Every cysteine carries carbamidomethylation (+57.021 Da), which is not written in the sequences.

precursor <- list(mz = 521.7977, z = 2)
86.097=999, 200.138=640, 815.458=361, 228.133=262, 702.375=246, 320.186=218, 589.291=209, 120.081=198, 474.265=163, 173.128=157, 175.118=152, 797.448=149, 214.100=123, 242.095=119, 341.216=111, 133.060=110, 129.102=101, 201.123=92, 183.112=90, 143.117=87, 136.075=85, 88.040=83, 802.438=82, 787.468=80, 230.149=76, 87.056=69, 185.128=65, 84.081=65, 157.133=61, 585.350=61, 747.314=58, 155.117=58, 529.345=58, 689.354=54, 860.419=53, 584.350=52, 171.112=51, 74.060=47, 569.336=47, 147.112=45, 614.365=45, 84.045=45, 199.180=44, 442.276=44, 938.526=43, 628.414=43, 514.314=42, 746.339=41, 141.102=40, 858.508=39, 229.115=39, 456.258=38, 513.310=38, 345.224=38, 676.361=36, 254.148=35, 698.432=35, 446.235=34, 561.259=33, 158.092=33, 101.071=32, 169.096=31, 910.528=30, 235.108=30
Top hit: NILLN(+0.98)EGLR (high)
Modifications: deamidation on N5; Molecular formula: C45H79N13O15; Theoretical neutral mass: 1041.5819 Da; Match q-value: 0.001
Interpreted peaks: 86.097 is L/I immonium | 200.138 is a2 | 815.458 is y7 | 228.133 is b2 | 702.375 is y6 | 589.291 is y5 | 474.265 is y4 | 175.118 is y1 | 797.448 is y7-18 | 341.216 is b3 | 201.123 is int(LN(+0.98)-28) | 143.117 is int(GL-28) | 87.056 is a1 | 171.112 is int(GL) | 84.045 is E-18 immonium | 229.115 is int(LN(+0.98)) | 456.258 is y4-18 | 345.224 is y3 | 158.092 is y1-17 | 910.528 is y8-18

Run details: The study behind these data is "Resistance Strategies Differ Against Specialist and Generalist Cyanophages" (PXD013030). Enzyme used for proteolysis: trypsin. How were the spectra acquired? On Q Exactive, using HCD.